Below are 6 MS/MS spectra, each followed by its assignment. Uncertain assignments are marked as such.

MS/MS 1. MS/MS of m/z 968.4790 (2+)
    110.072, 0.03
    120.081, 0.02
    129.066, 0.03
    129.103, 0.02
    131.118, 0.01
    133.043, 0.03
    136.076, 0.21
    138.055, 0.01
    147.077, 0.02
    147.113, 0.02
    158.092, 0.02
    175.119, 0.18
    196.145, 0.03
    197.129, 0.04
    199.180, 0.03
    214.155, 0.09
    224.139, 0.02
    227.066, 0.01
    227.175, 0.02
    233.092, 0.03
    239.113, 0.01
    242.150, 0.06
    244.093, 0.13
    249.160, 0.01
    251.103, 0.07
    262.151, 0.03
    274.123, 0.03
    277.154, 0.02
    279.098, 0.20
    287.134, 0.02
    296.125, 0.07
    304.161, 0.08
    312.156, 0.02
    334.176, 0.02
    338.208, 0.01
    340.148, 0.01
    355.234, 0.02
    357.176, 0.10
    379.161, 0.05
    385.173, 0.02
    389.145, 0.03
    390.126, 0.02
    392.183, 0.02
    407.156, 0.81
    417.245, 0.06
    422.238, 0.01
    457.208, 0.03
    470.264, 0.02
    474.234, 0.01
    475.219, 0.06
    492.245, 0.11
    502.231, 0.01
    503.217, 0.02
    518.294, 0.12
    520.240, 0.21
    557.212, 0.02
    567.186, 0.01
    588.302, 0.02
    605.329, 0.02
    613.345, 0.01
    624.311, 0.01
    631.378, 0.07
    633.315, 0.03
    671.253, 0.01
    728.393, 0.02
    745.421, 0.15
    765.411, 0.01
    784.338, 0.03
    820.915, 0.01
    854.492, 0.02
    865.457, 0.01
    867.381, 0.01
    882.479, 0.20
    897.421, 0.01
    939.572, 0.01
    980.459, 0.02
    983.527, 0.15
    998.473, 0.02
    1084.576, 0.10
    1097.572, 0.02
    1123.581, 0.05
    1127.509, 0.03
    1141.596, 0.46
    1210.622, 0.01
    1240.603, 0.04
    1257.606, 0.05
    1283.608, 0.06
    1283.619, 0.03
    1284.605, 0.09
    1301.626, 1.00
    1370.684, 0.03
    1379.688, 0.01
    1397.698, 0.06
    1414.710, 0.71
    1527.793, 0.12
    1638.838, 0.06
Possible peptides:
#1 YDQIIC[Carbamidomethyl]GTTHNLTIER picked at isotope +2 (confidence 0.99)
Cleavages seen: 14 of 15
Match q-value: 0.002
What each peak is:
- 110.072: immonium H
- 133.043: immonium C(cam)
- 136.076: immonium Y
- 158.092: y1-NH3
- 175.119: y1
- 199.180: int. II-CO
- 214.155: int. QI-CO
- 227.175: int. II
- 239.113: int. TH
- 242.150: int. QI
- 244.093: int. DQ
- 251.103: a2
- 274.123: int. IC[Carbamidomethyl]
- 279.098: b2
- 287.134: y2-NH3
- 304.161: y2
- 355.234: int. QII
- 357.176: int. DQI
- 379.161: a3
- 389.145: b3-H2O
- 390.126: b3-NH3
- 407.156: b3
- 417.245: y3
- 470.264: int. DQII
- 492.245: a4
- 502.231: b4-H2O
- 503.217: b4-NH3
- 518.294: y4
- 520.240: b4
- 631.378: y5
- 728.393: y6-NH3
- 745.421: y6
- 865.457: y7-NH3
- 882.479: y7
- 983.527: y8
- 1084.576: y9
- 1123.581: y10-H2O
- 1141.596: y10
- 1283.619: y11-H2O
- 1284.605: y11-NH3
- 1301.626: y11
- 1414.710: y12
- 1527.793: y13
- 1638.838: y14-NH3

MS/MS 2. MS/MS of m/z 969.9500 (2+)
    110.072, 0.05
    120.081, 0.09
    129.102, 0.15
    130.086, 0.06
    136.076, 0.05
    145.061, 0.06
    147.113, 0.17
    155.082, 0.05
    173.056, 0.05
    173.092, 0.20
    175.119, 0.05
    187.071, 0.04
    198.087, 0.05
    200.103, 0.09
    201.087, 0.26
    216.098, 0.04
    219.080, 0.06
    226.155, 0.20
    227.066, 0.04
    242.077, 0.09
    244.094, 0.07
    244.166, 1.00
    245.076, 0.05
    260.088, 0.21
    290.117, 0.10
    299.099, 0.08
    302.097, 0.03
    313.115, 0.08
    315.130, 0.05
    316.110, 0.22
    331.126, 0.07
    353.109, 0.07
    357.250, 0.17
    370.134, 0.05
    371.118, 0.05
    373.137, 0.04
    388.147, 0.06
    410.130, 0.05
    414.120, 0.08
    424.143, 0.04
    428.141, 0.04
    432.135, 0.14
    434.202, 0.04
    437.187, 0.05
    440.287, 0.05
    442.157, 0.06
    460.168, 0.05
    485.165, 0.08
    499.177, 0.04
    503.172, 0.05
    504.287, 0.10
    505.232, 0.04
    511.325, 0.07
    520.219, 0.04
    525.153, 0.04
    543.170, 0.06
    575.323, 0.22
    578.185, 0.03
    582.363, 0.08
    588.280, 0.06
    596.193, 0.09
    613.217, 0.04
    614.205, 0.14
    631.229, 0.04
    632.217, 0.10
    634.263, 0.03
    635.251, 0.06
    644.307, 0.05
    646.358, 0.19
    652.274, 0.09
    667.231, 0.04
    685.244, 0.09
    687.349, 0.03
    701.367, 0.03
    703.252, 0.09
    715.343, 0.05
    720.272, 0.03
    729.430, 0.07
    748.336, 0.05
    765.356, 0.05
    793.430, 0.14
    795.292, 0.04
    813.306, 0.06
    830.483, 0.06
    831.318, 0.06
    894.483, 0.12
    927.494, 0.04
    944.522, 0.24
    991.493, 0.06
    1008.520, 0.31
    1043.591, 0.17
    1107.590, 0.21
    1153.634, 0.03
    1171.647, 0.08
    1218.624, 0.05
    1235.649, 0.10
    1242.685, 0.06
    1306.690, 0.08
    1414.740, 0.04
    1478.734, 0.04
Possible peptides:
#1 AEDGSGDAQVNTFAAM[Oxidation]IPK picked at isotope +1 (confidence 0.99)
Cleavages seen: 15 of 18
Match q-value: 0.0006
What each peak is:
- 120.081: immonium F
- 129.102: y1-H2O
- 130.086: y1-NH3
- 145.061: int. GS
- 147.113: y1
- 173.056: int. DG
- 173.092: a2
- 187.071: int. DA
- 198.087: int. NT-H2O
- 200.103: int. AQ
- 201.087: b2
- 216.098: int. NT
- 219.080: int. AM[Oxidation]
- 226.155: y2-H2O
- 227.066: int. ED-H2O
- 242.077: int. DGS-H2O
- 244.094: int. GDA
- 244.166: y2
- 245.076: int. ED
- 260.088: int. DGS
- 290.117: int. AAM[Oxidation]
- 302.097: int. EDG
- 315.130: int. DAQ
- 331.126: int. SGDA
- 357.250: y3
- 373.137: b4
- 434.202: int. NTFA
- 437.187: int. FAAM[Oxidation]
- 440.287: y4-CH4SO
- 442.157: b5-H2O
- 460.168: b5
- 499.177: b6-H2O
- 504.287: y4
- 511.325: y5-CH4SO
- 575.323: y5
- 582.363: y6-CH4SO
- 614.205: b7-H2O
- 632.217: b7
- 646.358: y6
- 685.244: b8-H2O
- 703.252: b8
- 729.430: y7-CH4SO
- 793.430: y7
- 813.306: b9-H2O
- 830.483: y8-CH4SO
- 831.318: b9
- 894.483: y8
- 944.522: y9-CH4SO
- 991.493: y9-NH3
- 1008.520: y9
- 1043.591: y10-CH4SO
- 1107.590: y10
- 1171.647: y11-CH4SO
- 1218.624: y11-NH3
- 1235.649: y11
- 1242.685: y12-CH4SO
- 1306.690: y12
- 1414.740: y14-CH4SO
- 1478.734: y14

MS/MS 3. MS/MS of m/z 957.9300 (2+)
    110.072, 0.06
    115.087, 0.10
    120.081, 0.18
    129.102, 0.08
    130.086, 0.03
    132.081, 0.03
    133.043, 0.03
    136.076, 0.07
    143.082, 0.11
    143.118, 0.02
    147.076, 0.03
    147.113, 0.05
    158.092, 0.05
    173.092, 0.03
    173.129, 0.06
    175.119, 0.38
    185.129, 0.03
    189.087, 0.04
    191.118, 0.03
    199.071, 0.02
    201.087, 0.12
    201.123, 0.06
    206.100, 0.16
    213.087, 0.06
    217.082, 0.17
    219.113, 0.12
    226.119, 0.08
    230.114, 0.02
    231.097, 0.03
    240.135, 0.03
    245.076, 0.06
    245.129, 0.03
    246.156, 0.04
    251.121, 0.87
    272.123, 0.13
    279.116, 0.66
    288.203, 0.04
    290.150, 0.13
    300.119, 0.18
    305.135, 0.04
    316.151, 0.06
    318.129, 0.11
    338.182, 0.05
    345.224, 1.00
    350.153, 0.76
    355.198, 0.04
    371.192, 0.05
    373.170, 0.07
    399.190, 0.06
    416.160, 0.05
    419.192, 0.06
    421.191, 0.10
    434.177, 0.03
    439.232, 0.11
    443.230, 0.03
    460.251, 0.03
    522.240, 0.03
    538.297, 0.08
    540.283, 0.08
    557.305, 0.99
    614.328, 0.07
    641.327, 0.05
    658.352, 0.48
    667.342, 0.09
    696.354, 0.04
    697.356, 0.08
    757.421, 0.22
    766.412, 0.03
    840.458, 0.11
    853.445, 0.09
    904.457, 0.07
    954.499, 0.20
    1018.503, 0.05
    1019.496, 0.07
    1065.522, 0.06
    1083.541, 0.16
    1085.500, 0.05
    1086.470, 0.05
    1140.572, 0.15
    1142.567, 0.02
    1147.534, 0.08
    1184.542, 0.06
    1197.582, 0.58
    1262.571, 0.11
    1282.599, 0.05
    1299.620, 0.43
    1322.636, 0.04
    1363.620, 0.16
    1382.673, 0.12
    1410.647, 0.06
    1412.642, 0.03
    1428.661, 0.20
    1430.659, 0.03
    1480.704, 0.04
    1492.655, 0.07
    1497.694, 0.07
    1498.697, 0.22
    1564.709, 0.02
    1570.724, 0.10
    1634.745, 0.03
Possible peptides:
#1 MFAAETDENM[Oxidation]VTPDGLR picked at isotope +2 (confidence 0.99)
Cleavages seen: 15 of 16
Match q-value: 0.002
What each peak is:
- 115.087: int. AA-CO
- 120.081: immonium F
- 143.082: int. AA
- 158.092: y1-NH3
- 173.092: int. AE-CO
- 173.129: int. VT-CO
- 175.119: y1
- 189.087: int. TD-CO
- 191.118: int. FA-CO
- 199.071: int. TD-H2O
- 201.087: int. AE
- 201.123: int. VT
- 213.087: int. PD
- 217.082: int. TD
- 219.113: int. FA
- 231.097: int. ET
- 245.076: int. DE
- 251.121: a2
- 272.123: int. AAE
- 279.116: b2
- 288.203: y2
- 290.150: int. FAA
- 345.224: y3
- 350.153: b3
- 373.170: int. AAET
- 419.192: int. FAAE
- 421.191: b4
- 443.230: y4-NH3
- 460.251: y4
- 540.283: y5-NH3
- 557.305: y5
- 641.327: y6-NH3
- 658.352: y6
- 757.421: y7
- 840.458: y8-CH4SO
- 904.457: y8
- 954.499: y9-CH4SO
- 1018.503: y9
- 1083.541: y10-CH4SO
- 1147.534: y10
- 1262.571: y11
- 1299.620: y12-CH4SO
- 1363.620: y12
- 1428.661: y13-CH4SO
- 1492.655: y13
- 1634.745: y15

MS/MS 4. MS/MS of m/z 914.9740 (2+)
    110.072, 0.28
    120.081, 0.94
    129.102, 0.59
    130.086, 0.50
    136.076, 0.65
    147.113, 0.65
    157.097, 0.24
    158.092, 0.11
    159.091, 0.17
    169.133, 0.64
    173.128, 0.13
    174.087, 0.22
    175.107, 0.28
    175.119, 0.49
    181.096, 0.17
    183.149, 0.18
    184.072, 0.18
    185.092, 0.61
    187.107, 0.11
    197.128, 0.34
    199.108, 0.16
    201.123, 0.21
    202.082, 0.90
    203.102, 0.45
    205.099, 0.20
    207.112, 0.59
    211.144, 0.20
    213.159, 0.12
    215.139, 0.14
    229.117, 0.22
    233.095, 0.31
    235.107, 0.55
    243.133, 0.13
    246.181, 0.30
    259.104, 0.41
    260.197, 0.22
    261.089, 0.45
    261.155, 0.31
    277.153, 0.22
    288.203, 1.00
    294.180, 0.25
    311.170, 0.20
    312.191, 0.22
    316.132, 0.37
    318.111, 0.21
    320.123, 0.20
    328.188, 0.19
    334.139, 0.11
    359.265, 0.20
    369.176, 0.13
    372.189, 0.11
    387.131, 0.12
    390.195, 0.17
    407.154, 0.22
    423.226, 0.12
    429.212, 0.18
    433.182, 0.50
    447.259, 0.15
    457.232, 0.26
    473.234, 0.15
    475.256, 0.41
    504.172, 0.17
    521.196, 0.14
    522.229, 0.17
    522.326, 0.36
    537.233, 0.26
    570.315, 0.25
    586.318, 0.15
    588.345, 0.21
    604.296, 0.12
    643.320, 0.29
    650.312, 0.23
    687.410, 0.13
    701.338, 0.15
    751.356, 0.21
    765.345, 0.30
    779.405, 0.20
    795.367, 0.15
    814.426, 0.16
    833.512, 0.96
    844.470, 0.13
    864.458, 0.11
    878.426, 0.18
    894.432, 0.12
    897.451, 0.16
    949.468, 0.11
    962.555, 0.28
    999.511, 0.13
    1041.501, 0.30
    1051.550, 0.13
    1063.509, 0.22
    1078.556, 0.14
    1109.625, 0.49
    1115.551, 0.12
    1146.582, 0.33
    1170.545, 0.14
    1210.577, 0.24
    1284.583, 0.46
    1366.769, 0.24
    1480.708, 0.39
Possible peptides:
#1 TTMEGSLFEPTLYIVK (confidence 0.50)
#2 TTMEGSLFEPTLYLVK (confidence 0.50)
The sequence fits with Ile and with Leu.
What each peak is, taking the likeliest candidate:
- 120.081: immonium F
- 129.102: y1-H2O
- 130.086: y1-NH3
- 136.076: immonium Y
- 147.113: y1
- 175.107: a2
- 185.092: b2-H2O
- 203.102: b2
- 246.181: y2
- 294.180: int. PTL-H2O
- 312.191: int. PTL
- 316.132: b3-H2O
- 318.111: int. MEG
- 334.139: b3
- 359.265: y3
- 475.256: int. PTLY
- 522.326: y4
- 687.410: int. PTLYIV
- 833.512: y7
- 962.555: y8
- 1109.625: y9
- 1366.769: y12

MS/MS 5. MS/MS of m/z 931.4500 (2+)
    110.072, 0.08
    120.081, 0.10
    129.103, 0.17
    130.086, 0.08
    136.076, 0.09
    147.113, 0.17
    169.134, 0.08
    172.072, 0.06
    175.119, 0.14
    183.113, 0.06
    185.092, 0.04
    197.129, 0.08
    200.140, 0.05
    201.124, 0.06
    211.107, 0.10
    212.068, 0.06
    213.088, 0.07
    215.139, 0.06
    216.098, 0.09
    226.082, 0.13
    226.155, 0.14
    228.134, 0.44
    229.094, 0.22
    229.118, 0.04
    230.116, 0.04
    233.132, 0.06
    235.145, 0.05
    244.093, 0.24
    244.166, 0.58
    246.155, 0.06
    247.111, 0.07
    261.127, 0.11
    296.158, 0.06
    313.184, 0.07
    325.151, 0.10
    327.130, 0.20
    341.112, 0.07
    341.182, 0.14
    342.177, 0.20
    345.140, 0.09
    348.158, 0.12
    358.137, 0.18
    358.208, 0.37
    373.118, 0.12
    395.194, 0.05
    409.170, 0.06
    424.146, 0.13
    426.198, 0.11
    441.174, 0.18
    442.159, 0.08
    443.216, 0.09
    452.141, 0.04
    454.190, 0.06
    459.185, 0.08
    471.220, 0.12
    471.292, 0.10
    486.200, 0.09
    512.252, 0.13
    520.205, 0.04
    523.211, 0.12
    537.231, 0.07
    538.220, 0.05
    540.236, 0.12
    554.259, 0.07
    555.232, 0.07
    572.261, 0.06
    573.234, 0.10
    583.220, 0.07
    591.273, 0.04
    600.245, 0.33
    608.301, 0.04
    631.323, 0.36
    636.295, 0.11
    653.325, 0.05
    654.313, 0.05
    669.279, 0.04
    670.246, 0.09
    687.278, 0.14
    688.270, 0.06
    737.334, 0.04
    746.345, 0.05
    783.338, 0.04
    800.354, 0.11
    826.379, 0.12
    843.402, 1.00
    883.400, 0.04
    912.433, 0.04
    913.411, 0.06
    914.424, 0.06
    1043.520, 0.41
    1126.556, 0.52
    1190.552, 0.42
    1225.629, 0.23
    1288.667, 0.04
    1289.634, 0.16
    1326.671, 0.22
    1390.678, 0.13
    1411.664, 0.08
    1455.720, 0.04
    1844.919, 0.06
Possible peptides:
#1 INNETVM[Oxidation]LSPDC[Carbamidomethyl]LNPK picked at isotope +1 (confidence 0.99)
Cleavages seen: 13 of 15
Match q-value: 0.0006
What each peak is:
- 129.103: y1-H2O
- 130.086: y1-NH3
- 147.113: y1
- 183.113: int. TV-H2O
- 185.092: int. SP
- 200.140: a2
- 201.124: int. TV
- 211.107: b2-NH3
- 213.088: int. PD
- 216.098: int. NE-CO
- 226.082: int. NE-H2O
- 226.155: y2-H2O
- 228.134: b2
- 229.094: int. NN
- 233.132: int. M[Oxidation]L-CO
- 244.093: int. NE
- 244.166: y2
- 247.111: int. VM[Oxidation]
- 261.127: int. M[Oxidation]L
- 325.151: b3-NH3
- 327.130: int. NET-H2O
- 341.182: y3-NH3
- 342.177: b3
- 345.140: int. NET
- 348.158: int. TVM[Oxidation]
- 358.137: int. NNE
- 358.208: y3
- 373.118: int. PDC[Carbamidomethyl]
- 454.190: b4-NH3
- 459.185: int. NNET
- 471.220: b4
- 471.292: y4
- 486.200: int. PDC[Carbamidomethyl]L
- 554.259: b5-H2O
- 600.245: int. PDC[Carbamidomethyl]LN
- 631.323: y5
- 653.325: b6-H2O
- 654.313: b6-NH3
- 746.345: y6
- 800.354: b7-H2O
- 826.379: y7-NH3
- 843.402: y7
- 913.411: y8-NH3
- 914.424: b8-NH3
- 1043.520: y9
- 1126.556: y10-CH4SO
- 1190.552: y10
- 1225.629: y11-CH4SO
- 1289.634: y11
- 1326.671: y12-CH4SO
- 1390.678: y12
- 1455.720: y13-CH4SO

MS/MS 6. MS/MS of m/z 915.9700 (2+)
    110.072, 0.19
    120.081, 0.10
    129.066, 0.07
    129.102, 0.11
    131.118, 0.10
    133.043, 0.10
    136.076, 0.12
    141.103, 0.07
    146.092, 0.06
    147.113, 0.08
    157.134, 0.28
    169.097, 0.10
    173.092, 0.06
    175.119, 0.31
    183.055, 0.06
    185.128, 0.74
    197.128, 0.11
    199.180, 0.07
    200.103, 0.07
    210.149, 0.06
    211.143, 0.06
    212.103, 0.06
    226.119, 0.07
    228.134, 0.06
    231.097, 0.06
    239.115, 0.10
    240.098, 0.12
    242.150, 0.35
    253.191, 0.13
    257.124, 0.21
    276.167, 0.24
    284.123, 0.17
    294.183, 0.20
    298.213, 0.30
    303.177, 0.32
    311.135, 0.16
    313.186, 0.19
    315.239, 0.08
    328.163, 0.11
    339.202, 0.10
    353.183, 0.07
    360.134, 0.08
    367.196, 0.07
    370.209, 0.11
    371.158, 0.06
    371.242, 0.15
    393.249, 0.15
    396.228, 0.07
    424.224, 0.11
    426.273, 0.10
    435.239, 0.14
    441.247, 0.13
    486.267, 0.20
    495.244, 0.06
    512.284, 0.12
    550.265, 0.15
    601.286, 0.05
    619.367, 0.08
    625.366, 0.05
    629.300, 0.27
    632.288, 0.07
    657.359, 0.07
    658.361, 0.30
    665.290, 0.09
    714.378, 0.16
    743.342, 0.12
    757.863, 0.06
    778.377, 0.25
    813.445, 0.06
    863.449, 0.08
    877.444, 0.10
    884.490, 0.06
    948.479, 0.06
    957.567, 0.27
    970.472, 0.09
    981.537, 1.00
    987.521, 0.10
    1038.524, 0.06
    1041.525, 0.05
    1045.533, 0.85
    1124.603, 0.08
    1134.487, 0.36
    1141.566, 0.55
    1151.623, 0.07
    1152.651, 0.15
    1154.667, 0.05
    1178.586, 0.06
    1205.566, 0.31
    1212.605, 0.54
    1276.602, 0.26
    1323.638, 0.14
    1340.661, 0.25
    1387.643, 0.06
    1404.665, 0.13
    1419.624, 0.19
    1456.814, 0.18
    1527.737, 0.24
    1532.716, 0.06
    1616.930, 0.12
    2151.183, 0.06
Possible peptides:
#1 IALQQAC[Carbamidomethyl]PAVLDDM[Oxidation]LR picked at isotope +1 (confidence 0.99)
Cleavages seen: 13 of 15
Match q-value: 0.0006
What each peak is:
- 133.043: immonium C(cam)
- 157.134: a2
- 175.119: y1
- 185.128: b2
- 298.213: b3
- 313.186: int. ALQ
- 328.163: int. QQA
- 360.134: int. QAC[Carbamidomethyl]
- 370.209: int. LQQ
- 371.242: y3-CH4SO
- 426.273: b4
- 435.239: y3
- 441.247: int. ALQQ
- 486.267: y4-CH4SO
- 550.265: y4
- 625.366: b6
- 665.290: y5
- 714.378: y6-CH4SO
- 757.863: y13-H2O++
- 778.377: y6
- 813.445: y7-CH4SO
- 877.444: y7
- 884.490: y8-CH4SO
- 948.479: y8
- 981.537: y9-CH4SO
- 1045.533: y9
- 1141.566: y10-CH4SO
- 1205.566: y10
- 1212.605: y11-CH4SO
- 1276.602: y11
- 1340.661: y12-CH4SO
- 1387.643: y12-NH3
- 1404.665: y12
- 1532.716: y13

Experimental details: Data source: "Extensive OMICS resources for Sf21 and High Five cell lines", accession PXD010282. The study's record names Spodoptera frugiperda and Trichoplusia ni. Proteins were subjected to digestion with trypsin. Note that fragments of known charge are reported as if singly charged.